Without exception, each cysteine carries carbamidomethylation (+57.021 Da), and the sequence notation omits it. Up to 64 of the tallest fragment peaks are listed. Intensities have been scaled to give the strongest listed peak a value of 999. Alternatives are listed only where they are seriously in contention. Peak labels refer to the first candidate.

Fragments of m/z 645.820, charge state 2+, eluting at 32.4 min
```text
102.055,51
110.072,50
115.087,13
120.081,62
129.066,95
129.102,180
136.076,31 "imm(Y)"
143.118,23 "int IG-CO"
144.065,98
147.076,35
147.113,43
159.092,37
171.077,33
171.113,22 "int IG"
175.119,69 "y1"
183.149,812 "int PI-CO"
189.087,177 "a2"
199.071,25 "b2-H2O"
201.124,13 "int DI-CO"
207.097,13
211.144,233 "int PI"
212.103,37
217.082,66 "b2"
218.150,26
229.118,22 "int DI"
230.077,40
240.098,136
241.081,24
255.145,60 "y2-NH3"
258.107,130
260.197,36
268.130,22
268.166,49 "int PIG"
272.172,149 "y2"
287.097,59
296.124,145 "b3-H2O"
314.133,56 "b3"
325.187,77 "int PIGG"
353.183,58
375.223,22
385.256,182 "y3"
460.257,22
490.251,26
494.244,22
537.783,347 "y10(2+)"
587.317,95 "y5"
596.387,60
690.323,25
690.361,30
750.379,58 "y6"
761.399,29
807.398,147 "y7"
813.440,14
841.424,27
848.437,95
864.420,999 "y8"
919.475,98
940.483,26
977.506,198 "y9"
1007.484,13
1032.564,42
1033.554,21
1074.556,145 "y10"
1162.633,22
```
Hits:
- DTPIGGYSDIPR: very strong, 99%
Theoretical neutral mass: 1289.6252 Da
Share of listed intensity explained: 69%
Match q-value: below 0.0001
Source protein: beta-glucosidase (CCNA_03149, A0A0H3CBJ4)
Residues: 476-487
Precursor neutral mass: 1289.625 Da

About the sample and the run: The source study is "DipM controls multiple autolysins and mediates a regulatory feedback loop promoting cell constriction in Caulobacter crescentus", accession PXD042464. Taxon: Caulobacter vibrioides. The protease here was trypsin. The mass spectrometer used was Q Exactive Plus, with HCD as the fragmentation method.